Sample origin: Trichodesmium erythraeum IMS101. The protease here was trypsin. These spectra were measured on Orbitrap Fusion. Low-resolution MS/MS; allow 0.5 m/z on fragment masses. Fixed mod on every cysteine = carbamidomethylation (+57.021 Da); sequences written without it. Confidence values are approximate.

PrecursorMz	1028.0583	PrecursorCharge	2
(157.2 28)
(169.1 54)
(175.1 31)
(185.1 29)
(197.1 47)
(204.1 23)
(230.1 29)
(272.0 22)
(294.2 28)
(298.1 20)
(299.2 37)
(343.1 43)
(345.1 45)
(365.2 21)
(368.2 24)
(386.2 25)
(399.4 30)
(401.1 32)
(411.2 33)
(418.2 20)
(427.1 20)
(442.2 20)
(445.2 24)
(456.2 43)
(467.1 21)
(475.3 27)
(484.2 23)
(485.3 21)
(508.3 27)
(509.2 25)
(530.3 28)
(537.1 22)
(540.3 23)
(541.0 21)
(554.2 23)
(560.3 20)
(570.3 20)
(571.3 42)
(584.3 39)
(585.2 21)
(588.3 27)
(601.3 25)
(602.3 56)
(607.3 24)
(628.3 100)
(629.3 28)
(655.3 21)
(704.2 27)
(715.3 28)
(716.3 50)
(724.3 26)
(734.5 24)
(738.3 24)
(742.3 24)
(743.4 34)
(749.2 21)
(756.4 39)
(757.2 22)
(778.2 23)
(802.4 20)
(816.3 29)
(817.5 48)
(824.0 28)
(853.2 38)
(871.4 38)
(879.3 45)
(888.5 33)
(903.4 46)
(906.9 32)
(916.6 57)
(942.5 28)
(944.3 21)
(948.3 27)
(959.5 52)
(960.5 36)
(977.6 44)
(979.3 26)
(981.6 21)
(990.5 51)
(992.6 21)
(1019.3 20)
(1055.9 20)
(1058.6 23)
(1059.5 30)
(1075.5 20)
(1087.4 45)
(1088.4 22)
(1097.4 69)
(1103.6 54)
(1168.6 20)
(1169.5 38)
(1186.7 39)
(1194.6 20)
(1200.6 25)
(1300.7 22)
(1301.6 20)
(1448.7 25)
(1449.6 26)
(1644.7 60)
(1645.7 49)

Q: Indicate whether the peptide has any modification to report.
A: No, none to report.

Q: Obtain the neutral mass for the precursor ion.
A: Evaluating 2 × (m/z − 1.00728) gives 2054.102 Da.

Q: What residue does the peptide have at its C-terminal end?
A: K, lysine.

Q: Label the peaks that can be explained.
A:
y2 204.1
y4 418.2
y5 475.3
y6 588.3
y8 716.3
y9 817.5
y10 888.5
y11 959.5
y12 1058.6
y13 1186.7
y21++ 992.6
b2 185.1
b3 299.2
b8 756.4
y11-NH3 942.5
b8-H2O 738.3
a2 157.2
a4 386.2
a6 or y6-H2O 570.3
b8 iso1 757.2
y11 iso1 960.5

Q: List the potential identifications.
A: ALNDPSSAIQVAATGALGTIGK
Probability: 0.99
Close rivals: none

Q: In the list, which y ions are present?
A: y2, y4, y5, y6, y8, y9, y10, y11, y12, y13 and y21.